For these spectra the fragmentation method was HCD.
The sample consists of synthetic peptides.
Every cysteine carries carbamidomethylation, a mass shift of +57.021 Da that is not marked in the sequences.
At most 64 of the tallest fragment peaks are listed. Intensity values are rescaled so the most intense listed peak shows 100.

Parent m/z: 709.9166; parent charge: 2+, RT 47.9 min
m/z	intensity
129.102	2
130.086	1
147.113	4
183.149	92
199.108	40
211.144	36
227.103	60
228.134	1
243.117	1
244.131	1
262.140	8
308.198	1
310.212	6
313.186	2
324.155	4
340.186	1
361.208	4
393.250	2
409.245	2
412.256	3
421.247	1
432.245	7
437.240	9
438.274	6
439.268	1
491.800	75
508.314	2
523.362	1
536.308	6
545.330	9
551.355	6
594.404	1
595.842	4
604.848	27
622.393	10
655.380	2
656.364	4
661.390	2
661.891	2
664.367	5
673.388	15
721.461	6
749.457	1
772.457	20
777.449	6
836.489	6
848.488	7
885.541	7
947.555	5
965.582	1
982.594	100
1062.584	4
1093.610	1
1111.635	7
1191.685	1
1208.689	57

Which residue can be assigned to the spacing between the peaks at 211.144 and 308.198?
The gap equals 97.054 and corresponds to proline (P), which has a residue mass of 97.053.

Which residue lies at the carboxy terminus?
K = lysine.

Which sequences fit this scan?
PIPEPLVQLAVDK
Posterior probability: 99%

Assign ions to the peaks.
- 982.594: y9
- 183.149: a2
- 491.800: y9++
- 227.103: internal PE
- 1208.689: y11
- 199.108: internal PE-CO
- 211.144: b2
- 604.848: y11++
- 772.457: y7
- 673.388: y6
- 622.393: internal PLVQLA
- 545.330: y5
- 437.240: b4
- 262.140: y2
- 432.245: y4
- 1111.635: y10
- 885.541: y8
- 536.308: internal PEPLV
- 310.212: internal PLV
- 438.274: internal PLVQ
- 551.355: internal PLVQL
- 664.367: internal PEPLVQ
- 361.208: y3
- 656.364: y6-NH3
- 147.113: y1
- 595.842: y11-H2O++
- 324.155: internal PEP
- 412.256: internal VQLA
- 661.891: y12++ isotope
- 661.390: y12++
- 409.245: a4
- 129.102: y1-H2O
- 655.380: y6-H2O
- 313.186: internal QLA
- 340.186: internal IPE
- 130.086: y1-NH3
- 308.198: b3
- 244.131: y2-H2O
- 228.134: internal VQ